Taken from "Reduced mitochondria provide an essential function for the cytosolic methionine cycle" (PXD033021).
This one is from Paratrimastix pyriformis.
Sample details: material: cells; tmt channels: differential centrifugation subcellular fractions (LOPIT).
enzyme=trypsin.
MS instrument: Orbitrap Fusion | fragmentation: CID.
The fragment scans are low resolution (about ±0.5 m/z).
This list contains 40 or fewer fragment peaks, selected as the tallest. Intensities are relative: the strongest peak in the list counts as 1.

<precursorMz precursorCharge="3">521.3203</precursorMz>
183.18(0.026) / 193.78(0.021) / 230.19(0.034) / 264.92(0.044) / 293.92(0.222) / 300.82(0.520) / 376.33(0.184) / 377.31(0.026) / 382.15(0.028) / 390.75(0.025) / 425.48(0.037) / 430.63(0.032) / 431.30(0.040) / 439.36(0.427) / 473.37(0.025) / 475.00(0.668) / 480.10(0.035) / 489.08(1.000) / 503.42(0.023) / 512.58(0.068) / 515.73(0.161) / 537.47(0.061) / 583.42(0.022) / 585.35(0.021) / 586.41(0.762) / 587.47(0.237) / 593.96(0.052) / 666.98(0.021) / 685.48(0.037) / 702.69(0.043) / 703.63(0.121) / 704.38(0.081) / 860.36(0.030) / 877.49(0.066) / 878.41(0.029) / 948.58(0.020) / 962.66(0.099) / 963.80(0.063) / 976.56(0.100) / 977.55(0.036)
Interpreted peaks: 193.78 is b1++; 293.92 is y3++; 300.82 is b3++; 376.33 is y1; 377.31 is y1 iso1; 382.15 is b4++; 439.36 is b5++; 489.08 is b6++; 515.73 is prec-H2O+++; 537.47 is b7++; 583.42 is b3-NH3; 586.41 is y3; 587.47 is y3 iso1; 593.96 is b8++; 685.48 is y4; 877.49 is b5; 878.41 is b5 iso1; 962.66 is y6; 963.80 is y6 iso1; 976.56 is b6; 977.55 is b6 iso1
Call: [+229.1629]-RVDYNVPLK[+229.1629]
Estimated confidence: 99%
Formula: C66[13C]8H122N16[15N]2O18; Monoisotopic mass: 1560.9394 Da; Precursor mass error: -0.2 ppm; Bonds covered: 7 of 8; Observed mass: 1560.939 Da; Specificity: one end was not made by the enzyme; Order not shown by the fragments: V2-D3